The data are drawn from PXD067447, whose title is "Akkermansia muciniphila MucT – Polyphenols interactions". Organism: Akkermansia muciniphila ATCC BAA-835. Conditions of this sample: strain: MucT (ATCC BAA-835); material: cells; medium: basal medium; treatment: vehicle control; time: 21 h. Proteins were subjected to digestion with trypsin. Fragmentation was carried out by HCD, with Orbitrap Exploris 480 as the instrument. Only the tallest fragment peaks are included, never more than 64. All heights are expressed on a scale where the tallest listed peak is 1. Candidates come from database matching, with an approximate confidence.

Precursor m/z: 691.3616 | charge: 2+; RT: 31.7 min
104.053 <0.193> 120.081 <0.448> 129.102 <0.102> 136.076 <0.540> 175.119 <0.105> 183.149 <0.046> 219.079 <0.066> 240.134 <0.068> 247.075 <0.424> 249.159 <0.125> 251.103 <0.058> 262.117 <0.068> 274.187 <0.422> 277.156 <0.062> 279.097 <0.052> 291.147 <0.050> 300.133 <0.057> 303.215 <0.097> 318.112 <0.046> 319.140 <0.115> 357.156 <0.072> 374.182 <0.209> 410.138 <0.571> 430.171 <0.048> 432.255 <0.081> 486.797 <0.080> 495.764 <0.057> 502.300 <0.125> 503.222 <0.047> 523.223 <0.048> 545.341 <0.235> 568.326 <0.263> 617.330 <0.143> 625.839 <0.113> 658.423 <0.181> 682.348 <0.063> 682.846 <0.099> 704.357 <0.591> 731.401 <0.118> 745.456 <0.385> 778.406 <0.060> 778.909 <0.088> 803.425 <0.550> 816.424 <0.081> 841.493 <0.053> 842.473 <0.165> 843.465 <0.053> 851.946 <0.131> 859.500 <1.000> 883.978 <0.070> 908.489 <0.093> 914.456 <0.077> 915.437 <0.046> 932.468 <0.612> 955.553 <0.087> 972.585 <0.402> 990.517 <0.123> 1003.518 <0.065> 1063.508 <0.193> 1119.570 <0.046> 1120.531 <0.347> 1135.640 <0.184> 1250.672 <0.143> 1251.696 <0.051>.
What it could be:
* MDYLNSILERK - 0.99
Formula: C60H100N16O19S | Error: +1.1 ppm | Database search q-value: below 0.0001 | Organism: Akkermansia muciniphila
Identified fragments:
104.053 <0.193>[immonium M] 120.081 <0.448>[unassigned] 129.102 <0.102>[y_1-H2O] 136.076 <0.540>[immonium Y] 175.119 <0.105>[unassigned] 183.149 <0.046>[unassigned] 219.079 <0.066>[a_2] 240.134 <0.068>[unassigned] 247.075 <0.424>[b_2] 249.159 <0.125>[int YL-CO] 251.103 <0.058>[int DY-CO] 262.117 <0.068>[unassigned] 274.187 <0.422>[unassigned] 277.156 <0.062>[int YL] 279.097 <0.052>[int DY] 291.147 <0.050>[unassigned] 300.133 <0.057>[unassigned] 303.215 <0.097>[y_2] 318.112 <0.046>[unassigned] 319.140 <0.115>[unassigned] 357.156 <0.072>[unassigned] 374.182 <0.209>[unassigned] 410.138 <0.571>[b_3] 430.171 <0.048>[unassigned] 432.255 <0.081>[y_3] 486.797 <0.080>[y_8++] 495.764 <0.057>[unassigned] 502.300 <0.125>[unassigned] 503.222 <0.047>[unassigned] 523.223 <0.048>[b_4] 545.341 <0.235>[y_4] 568.326 <0.263>[y_9++] 617.330 <0.143>[y_10-NH3++] 625.839 <0.113>[y_10++] 658.423 <0.181>[y_5] 682.348 <0.063>[parent-H2O++] 682.846 <0.099>[parent-NH3++] 704.357 <0.591>[unassigned] 731.401 <0.118>[unassigned] 745.456 <0.385>[y_6] 778.406 <0.060>[unassigned] 778.909 <0.088>[unassigned] 803.425 <0.550>[unassigned] 816.424 <0.081>[unassigned] 841.493 <0.053>[y_7-H2O] 842.473 <0.165>[y_7-NH3] 843.465 <0.053>[unassigned] 851.946 <0.131>[unassigned] 859.500 <1.000>[y_7] 883.978 <0.070>[unassigned] 908.489 <0.093>[unassigned] 914.456 <0.077>[unassigned] 915.437 <0.046>[unassigned] 932.468 <0.612>[unassigned] 955.553 <0.087>[y_8-NH3] 972.585 <0.402>[y_8] 990.517 <0.123>[unassigned] 1003.518 <0.065>[unassigned] 1063.508 <0.193>[unassigned] 1119.570 <0.046>[unassigned] 1120.531 <0.347>[unassigned] 1135.640 <0.184>[y_9] 1250.672 <0.143>[y_10] 1251.696 <0.051>[unassigned].
Another precursor seems to contribute: GGFGMEVSDLDVR (2+, m/z 691.32): y_1 175.119, b_3 262.117, y_2 274.187, b_4 319.140, y_4 502.300, y_6 704.357, y_7 803.425, y_8 932.468, y_9 1063.508, y_10 1120.531